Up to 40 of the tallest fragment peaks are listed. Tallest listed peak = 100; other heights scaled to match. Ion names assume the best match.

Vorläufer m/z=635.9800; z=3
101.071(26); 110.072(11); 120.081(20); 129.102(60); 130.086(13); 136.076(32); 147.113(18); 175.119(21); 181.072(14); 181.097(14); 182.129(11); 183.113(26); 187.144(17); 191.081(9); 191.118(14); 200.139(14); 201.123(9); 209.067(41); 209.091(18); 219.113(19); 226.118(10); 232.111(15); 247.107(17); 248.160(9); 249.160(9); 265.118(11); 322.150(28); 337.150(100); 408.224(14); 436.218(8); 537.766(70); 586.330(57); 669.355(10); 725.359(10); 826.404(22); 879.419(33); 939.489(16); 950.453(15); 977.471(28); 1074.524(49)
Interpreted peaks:
imm(Q) 101.07
y1-H2O 129.10
y1-NH3 130.09
imm(Y) 136.08
y1 147.11
y3-H2O 2+ 181.10
b2-H2O 209.09
y2 248.16
b3-H2O 337.15
b4-H2O 436.22
y9 2+ 537.77
y8 977.47
y9 1074.52
Top hit: EPQVYTLPPSREEMTK with an M+1 precursor - highly likely
Mods: none
Share of listed intensity explained: 47%
Cleavages seen: 4 of 15
Measured neutral mass: 1904.918 Da (M+1 peak)

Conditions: The sample originates from Homo sapiens. Sample details: material: PBMC culture supernatant; treatment: inflammatory stimulation plus dexamethasone; method: Q Exactive LC-MS/MS. Proteolysis: trypsin. MS2 fragmentation method: HCD.